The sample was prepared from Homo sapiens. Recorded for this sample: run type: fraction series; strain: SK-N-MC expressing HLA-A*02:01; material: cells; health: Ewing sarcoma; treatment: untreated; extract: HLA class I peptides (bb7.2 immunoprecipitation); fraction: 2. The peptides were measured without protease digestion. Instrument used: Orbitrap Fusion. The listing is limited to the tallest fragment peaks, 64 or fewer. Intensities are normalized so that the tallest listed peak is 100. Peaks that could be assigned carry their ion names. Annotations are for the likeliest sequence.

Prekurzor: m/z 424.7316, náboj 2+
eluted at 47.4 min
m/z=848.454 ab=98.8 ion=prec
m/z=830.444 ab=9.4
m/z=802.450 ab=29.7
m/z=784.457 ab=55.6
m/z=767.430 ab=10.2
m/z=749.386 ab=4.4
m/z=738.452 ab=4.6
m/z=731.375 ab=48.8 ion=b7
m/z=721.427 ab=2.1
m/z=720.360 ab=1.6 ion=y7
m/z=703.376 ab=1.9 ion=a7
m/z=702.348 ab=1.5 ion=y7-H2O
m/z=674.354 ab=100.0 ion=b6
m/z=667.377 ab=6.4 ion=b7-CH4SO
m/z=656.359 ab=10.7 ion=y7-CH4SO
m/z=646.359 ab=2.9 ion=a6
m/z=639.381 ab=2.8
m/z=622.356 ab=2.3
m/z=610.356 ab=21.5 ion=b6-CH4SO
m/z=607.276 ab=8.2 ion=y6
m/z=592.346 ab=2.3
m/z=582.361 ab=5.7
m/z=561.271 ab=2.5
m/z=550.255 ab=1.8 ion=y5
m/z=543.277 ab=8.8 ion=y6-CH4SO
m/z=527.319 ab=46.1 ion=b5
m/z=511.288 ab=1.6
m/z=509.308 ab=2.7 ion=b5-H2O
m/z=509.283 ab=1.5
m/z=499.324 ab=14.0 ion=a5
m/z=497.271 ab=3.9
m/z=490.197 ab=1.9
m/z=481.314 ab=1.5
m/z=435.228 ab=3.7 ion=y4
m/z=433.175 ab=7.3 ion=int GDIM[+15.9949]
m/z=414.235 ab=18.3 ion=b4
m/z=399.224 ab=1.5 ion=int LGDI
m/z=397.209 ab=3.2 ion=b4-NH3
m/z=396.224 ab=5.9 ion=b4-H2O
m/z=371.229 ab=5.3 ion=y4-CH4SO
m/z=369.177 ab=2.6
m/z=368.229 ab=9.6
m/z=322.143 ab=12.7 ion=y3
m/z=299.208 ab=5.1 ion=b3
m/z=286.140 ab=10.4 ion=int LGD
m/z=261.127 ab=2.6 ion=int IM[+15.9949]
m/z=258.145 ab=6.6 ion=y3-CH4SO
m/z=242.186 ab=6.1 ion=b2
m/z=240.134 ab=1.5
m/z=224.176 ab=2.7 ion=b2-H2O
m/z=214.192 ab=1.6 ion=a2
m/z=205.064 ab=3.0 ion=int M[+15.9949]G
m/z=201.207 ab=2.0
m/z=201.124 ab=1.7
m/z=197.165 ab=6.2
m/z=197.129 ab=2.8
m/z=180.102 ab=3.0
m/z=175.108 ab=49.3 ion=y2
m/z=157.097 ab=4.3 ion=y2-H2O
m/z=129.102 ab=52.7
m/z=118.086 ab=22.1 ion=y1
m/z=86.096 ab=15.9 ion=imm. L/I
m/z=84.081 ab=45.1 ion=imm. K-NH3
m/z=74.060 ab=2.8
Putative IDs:
1) KLGDIM[+15.9949]GV 99%
Chemical formula: C36H65N9O12S | Calculated monoisotopic mass: 847.4473 Da | Mass error: +1.5 ppm | Intensity explained: 73% | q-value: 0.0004 | Protein: Pre-mRNA-splicing factor ATP-dependent RNA helicase PRP16 (DHX38, Q92620) | Neutral mass: 847.449 Da | Stretches of unproven order: none